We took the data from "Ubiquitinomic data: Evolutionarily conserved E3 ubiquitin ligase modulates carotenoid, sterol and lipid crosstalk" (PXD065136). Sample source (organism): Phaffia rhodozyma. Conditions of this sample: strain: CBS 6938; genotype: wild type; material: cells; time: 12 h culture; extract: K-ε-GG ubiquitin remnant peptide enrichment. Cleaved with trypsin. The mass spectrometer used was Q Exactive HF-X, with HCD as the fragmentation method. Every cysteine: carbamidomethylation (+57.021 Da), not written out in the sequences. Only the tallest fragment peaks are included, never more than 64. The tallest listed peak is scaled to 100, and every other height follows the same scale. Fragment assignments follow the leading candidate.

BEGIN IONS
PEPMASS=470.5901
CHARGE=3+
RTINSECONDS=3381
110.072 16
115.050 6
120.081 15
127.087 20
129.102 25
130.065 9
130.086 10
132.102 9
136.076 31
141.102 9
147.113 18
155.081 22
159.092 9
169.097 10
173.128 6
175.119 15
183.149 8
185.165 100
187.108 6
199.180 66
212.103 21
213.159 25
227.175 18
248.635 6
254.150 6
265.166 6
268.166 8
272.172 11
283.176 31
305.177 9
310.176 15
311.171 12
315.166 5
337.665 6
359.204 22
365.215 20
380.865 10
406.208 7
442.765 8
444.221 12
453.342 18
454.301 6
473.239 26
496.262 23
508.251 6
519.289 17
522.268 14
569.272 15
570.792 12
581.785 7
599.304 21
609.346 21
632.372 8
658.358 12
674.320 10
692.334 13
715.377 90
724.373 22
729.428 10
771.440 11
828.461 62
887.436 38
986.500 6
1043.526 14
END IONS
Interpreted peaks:
175.119,y(1)
272.172,y(2)
359.204,y(3)
496.262,y(4)
248.635,y(4)^2+
609.346,y(5)
305.177,y(5)^2+
724.373,y(6)
887.436,y(7)
444.221,y(7)^2+
986.500,y(8)
1043.526,y(9)
522.268,y(9)^2+
570.792,y(10)^2+
380.865,y(10)^3+
599.304,y(11)^2+
213.159,b(2)
185.165,a(2)
212.103,GPG internal
254.150,PGV internal
268.166,IGP internal
311.171,GPGV internal
110.072,imm H
136.076,imm Y
Interpretation: VIGPGVYDIHSPR (confident, 99%)
Elemental formula: C64H100N18O18
Error: +1.5 ppm
Matched intensity: 41%
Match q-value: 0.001
Protein: 5-methyltetrahydropteroyltriglutamate--homocysteine S-methyltransferase (A0A0F7SQW7)
Position in protein: 699-711
Protein's organism: Phaffia rhodozyma
Precursor neutral mass: 1408.748 Da
Specificity: one end was not made by the enzyme
Residues whose order the peaks leave open: V1-I2